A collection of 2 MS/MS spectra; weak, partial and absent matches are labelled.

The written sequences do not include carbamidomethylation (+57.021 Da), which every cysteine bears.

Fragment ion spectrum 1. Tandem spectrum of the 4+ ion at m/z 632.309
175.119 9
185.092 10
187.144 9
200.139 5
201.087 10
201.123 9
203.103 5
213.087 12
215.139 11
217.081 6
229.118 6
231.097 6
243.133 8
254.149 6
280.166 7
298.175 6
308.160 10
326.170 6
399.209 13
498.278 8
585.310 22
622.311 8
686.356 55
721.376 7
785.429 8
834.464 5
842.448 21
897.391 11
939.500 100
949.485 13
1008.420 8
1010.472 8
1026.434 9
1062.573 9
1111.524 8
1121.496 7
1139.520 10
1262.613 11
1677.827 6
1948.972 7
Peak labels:
y1 +R: 175.119
y8: 1026.434
y9 +L: 1139.520
y8-H2O: 1008.420
Best match: DVLEYVVFERHLM[Oxidation]NPYGSWR
Match probability: 50%

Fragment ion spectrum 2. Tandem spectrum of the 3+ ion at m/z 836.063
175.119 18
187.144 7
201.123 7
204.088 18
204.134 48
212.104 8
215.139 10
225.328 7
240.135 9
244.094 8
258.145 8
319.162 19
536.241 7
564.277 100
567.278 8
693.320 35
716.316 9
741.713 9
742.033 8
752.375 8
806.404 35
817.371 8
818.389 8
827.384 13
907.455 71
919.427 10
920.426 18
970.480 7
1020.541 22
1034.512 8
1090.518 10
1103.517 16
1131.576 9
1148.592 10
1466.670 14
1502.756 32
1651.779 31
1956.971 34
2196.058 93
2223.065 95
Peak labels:
y1 +R: 175.119
y4 +PYE: 564.277
y5 +E: 693.320
y6 +L: 806.404
y7 +T: 907.455
y8 +L: 1020.541
y9 +Q: 1148.592
y12 +PQE: 1502.756
y9-NH3: 1131.576
Best match: MQQENMK[GG]PQEQLTLEPYER
Match probability: 90%
Backbone bonds with an ion: 8 of 18 | From protein: rRNA 2'-O-methyltransferase fibrillarin (Fbl, P35550) | Residues whose order the peaks leave open: M1-K7, P8-E10, P16-E18

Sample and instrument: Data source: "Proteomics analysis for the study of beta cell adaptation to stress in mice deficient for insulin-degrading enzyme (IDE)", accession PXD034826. The sample material stems from Mus musculus. Protein cleavage by trypsin. Measured on timsTOF. Fragments with a clear isotope pattern were recalculated as singly charged ions.